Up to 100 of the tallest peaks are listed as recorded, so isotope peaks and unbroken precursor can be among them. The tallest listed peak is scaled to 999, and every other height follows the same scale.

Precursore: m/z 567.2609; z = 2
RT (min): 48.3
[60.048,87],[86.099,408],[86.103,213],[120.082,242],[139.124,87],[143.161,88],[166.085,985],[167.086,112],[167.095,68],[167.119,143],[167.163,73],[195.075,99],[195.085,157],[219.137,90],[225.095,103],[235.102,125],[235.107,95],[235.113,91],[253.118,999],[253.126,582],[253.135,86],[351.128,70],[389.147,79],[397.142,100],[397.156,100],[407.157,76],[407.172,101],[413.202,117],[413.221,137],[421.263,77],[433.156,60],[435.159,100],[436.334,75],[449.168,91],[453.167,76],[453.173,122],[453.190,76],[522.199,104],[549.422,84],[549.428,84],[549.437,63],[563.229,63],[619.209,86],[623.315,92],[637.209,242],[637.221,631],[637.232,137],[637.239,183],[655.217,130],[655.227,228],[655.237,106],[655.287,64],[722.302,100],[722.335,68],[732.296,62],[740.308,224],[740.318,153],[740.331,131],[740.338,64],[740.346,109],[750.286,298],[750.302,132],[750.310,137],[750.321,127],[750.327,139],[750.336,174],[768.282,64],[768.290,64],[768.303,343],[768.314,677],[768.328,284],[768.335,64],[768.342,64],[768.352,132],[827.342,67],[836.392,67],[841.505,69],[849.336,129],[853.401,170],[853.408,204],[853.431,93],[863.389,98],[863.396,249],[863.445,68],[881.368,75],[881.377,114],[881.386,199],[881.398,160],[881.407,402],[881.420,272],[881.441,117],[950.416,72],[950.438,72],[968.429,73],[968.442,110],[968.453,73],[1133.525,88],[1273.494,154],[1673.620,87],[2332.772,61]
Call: EEGHSDLISF
Probability correct: 99%
Calculated mass: 1132.5037 Da
Share of listed intensity explained: 32%
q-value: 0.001
Organism: Homo sapiens
Neutral mass: 1132.507 Da
Order not shown by the fragments: E1-H4, S5-D6
Fragment annotation:
- 120.082: imm F
- 166.085: y(1)
- 235.107: y(2)-H2O
- 253.118: y(2)
- 435.159: b(4)-H2O
- 453.173: b(4)
- 637.221: b(6)-H2O
- 655.227: b(6)
- 740.318: a(7)
- 750.302: b(7)-H2O
- 768.314: b(7)
- 853.401: a(8)
- 863.389: b(8)-H2O
- 881.398: b(8)
- 950.416: b(9)-H2O
- 968.429: b(9)

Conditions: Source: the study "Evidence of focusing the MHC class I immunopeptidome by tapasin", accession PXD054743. The specimen is from Homo sapiens. The study asks whether the peptide-editing chaperone tapasin focuses the MHC class I peptide repertoire toward high-affinity ligands. MHC class I peptides were eluted from 721.220 cells engineered to express tapasin and one of three closely related allomorphs: HLA-B*44:02 (tapasin dependent), HLA-B*44:05 (tapasin independent) or HLA-B*44:05 W147A (tapasin dependent). The peptides of each line were fractionated into pools and analysed by mass spectrometry. Sample conditions: strain: LCL 721.220; material: B-lymphoblast cell line; genotype: HLA-B*44:05 W147A mutant with tapasin; extract: MHC class I immunoaffinity purified peptides, acid eluted; fraction: 1. The experiment did not involve protease digestion of the sample. Spectra from TripleTOF 5600.